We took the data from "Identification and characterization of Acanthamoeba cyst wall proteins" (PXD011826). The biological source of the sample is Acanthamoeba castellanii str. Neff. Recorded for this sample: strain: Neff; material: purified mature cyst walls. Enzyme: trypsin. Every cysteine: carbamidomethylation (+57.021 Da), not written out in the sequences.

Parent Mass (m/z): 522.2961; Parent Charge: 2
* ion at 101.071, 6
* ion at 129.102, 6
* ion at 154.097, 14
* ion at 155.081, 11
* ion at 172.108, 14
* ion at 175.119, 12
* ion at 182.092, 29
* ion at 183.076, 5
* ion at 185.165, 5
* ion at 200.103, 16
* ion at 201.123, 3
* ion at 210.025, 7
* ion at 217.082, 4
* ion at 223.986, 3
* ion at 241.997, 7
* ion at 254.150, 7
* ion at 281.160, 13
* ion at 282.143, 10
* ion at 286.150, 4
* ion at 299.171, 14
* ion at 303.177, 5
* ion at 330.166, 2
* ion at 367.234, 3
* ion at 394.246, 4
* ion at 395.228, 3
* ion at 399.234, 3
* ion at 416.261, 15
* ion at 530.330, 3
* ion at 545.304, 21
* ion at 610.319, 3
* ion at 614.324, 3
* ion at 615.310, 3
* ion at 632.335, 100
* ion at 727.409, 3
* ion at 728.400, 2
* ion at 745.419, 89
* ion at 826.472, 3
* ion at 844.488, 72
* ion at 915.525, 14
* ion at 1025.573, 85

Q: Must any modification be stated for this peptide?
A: No, nothing to report.

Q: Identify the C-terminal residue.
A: Arginine, written R.

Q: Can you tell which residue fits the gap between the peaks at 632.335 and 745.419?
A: The spacing of 113.084 matches leucine or isoleucine (L/I), whose residue mass is 113.084.

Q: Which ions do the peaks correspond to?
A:
101.071,a1
172.108,a2
175.119,y1
182.092,b2-H2O
183.076,b2-NH3
200.103,b2
201.123,int. LS
217.082,int. SE
281.160,b3-H2O
282.143,b3-NH3
286.150,y2-NH3
299.171,b3
303.177,y2
330.166,int. LSE
394.246,b4-H2O
395.228,b4-NH3
399.234,y3-NH3
416.261,y3
545.304,y4
610.319,b6-H2O
614.324,y5-H2O
615.310,y5-NH3
632.335,y5
727.409,y6-H2O
745.419,y6
826.472,y7-H2O
844.488,y7
915.525,y8

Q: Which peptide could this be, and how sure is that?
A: {"QAVLSELQR": 0.99}

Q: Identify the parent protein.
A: WH2 motif domain containing protein (ACA1_127630, L8GE17), residues 98 to 106.

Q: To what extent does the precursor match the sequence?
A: Computed m/z 522.2958, giving +0.5 ppm error.

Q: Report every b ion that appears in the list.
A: b2 and b3.

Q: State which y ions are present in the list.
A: y1, y2, y3, y4, y5, y6, y7 and y8.